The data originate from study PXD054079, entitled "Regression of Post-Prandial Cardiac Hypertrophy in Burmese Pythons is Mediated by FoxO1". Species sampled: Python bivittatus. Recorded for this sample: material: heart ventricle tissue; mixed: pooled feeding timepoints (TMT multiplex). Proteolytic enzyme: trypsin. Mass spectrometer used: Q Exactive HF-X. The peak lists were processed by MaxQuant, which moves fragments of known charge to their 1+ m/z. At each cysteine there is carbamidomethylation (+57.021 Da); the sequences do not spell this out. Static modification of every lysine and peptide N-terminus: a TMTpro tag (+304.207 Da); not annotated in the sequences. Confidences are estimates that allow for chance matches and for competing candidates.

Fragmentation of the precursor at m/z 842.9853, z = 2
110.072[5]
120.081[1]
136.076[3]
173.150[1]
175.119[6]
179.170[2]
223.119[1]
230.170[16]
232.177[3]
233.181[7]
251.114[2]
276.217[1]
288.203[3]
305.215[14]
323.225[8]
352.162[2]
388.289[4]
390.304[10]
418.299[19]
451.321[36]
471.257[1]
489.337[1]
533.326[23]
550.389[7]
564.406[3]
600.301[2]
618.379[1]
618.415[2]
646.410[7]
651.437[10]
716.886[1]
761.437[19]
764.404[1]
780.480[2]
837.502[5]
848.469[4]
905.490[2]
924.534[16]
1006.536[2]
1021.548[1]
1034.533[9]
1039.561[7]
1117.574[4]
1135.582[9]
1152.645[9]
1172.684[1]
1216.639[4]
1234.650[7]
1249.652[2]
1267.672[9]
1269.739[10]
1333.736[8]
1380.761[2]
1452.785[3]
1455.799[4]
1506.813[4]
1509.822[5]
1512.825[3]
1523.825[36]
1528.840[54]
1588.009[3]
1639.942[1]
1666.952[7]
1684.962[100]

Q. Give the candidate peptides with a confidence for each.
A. {"IDIDSGETVK": 0.99}

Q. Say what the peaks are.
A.
  451.321 y1 +K
  550.389 y2 +V
  651.437 y3 +T
  780.480 y4 +E
  837.502 y5 +G
  924.534 y6 +S
  1039.561 y7 +D
  1152.645 y8 +I
  1267.672 y9 +D
  418.299 b1 +I
  533.326 b2 +D
  646.410 b3 +I
  761.437 b4 +D
  848.469 b5 +S
  905.490 b6 +G
  1034.533 b7 +E
  1135.582 b8 +T
  1234.650 b9 +V
  1021.548 y7-H2O
  1249.652 y9-H2O
  1117.574 b8-H2O
  1216.639 b9-H2O
  390.304 a1
  618.415 a3
  1006.536 a7
  1684.962 parent
  305.215 intact tag

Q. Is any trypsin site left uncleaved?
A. It has none.

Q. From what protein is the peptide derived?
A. UV excision repair protein RAD23 (RAD23B, A0A9F2NAT5), residues 15 to 24.

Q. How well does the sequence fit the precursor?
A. Calc. m/z 842.9843, error +1.2 ppm.

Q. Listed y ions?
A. y1, y2, y3, y4, y5, y6, y7, y8 and y9.